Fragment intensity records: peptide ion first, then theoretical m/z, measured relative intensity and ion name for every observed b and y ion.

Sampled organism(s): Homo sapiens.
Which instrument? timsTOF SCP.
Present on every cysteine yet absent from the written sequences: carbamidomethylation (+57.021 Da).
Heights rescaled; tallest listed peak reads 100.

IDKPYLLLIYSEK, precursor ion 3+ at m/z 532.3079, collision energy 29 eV
276.155	74	y2
309.168	60	b5++
357.213	46	b3
363.187	52	y3
365.710	69	b6++
526.251	80	y4
617.329	76	b5
619.855	60	y10++
639.335	100	y5
730.413	84	b6
741.416	63	y12++
752.419	61	y6
843.497	32	b7
865.503	86	y7
956.582	62	b8
1238.703	7	y10

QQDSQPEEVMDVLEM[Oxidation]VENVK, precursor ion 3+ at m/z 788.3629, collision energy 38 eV
360.224	100	y3
459.183	34	b4
489.252	42	y8++
489.267	80	y4
587.242	74	b5
588.335	79	y5
735.371	99	y6
813.337	54	b7
864.413	34	y7
942.380	62	b8
977.497	84	y8
1041.448	62	b9
1076.566	80	y9

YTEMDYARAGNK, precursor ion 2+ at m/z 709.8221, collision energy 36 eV
265.118	76	b2
394.161	64	b3
545.315	95	y5
616.353	92	y6
640.228	100	b5
779.416	35	y7
874.329	38	b7
894.443	23	y8
1025.483	84	y9
1101.467	78	b9
1154.526	100	y10
1255.574	35	y11

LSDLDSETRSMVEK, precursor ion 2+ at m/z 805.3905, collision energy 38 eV
276.155	12	y2
316.150	90	b3
375.224	45	y3
429.234	33	b4
506.264	69	y4
544.261	100	b5
593.296	28	y5
631.293	43	b6
850.445	43	y7
1066.520	31	y9
1104.517	28	b10
1181.547	16	y10

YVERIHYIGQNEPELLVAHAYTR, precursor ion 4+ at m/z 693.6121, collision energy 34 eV
263.139	55	b2
276.167	46	y2
324.167	69	y5++
399.716	88	b6++
409.219	48	y7++
439.230	33	y3
481.248	63	b7++
510.267	45	y4
522.303	51	y9++
537.790	39	b8++
548.283	64	b4
566.301	41	b9++
586.825	41	y10++
630.330	100	b10++
635.351	57	y11++
647.326	36	y5
661.367	39	b5
687.352	35	b11++
718.363	44	y6
751.873	54	b12++
756.894	43	y13++
798.426	85	b6
817.432	52	y7
849.434	48	y15++
864.921	73	b14++
921.463	42	b15++
961.489	58	b7
1074.573	39	b8
1259.653	20	b10

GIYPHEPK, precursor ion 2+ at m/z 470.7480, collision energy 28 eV
244.166	100	y2
373.208	84	y3
510.267	45	y4
607.320	84	y5
697.330	38	b6
770.383	21	y6